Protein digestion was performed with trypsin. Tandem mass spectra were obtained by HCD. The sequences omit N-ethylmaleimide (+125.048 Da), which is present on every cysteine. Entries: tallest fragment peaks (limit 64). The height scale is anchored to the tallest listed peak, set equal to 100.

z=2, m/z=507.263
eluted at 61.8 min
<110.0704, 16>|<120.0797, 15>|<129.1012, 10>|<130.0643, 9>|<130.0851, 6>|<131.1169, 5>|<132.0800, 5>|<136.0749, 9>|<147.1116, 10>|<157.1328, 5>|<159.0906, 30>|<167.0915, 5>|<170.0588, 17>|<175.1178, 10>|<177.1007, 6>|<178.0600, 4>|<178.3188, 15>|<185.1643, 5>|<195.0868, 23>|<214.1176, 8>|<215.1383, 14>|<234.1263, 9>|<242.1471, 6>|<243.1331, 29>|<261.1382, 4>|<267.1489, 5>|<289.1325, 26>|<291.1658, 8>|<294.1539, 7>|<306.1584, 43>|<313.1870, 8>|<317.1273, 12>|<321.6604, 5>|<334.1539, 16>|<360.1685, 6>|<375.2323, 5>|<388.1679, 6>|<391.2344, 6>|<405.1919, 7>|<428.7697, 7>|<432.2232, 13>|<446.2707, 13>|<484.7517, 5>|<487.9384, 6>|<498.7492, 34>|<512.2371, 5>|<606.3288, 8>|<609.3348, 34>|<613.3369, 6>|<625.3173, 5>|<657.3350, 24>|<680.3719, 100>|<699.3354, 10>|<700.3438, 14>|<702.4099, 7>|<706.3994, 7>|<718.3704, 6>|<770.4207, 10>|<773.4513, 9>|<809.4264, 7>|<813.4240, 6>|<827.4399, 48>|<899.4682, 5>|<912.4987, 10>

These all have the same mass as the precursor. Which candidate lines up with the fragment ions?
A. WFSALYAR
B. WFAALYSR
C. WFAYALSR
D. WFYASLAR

Answer: C
Tally of matched b and y ions: 4 for A, 6 for B, 8 for C and 5 for D.

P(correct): 99%
Labelled peaks: 120.0797 [imm(F)] | 136.0749 [imm(Y)] | 159.0906 [imm(W)] | 175.1178 [y1] | 306.1584 [a2] | 334.1539 [b2] | 375.2323 [y3] | 405.1919 [b3] | 446.2707 [y4] | 498.7492 [prec-NH3^2+] | 609.3348 [y5] | 680.3719 [y6] | 809.4264 [y7-H2O] | 827.4399 [y7]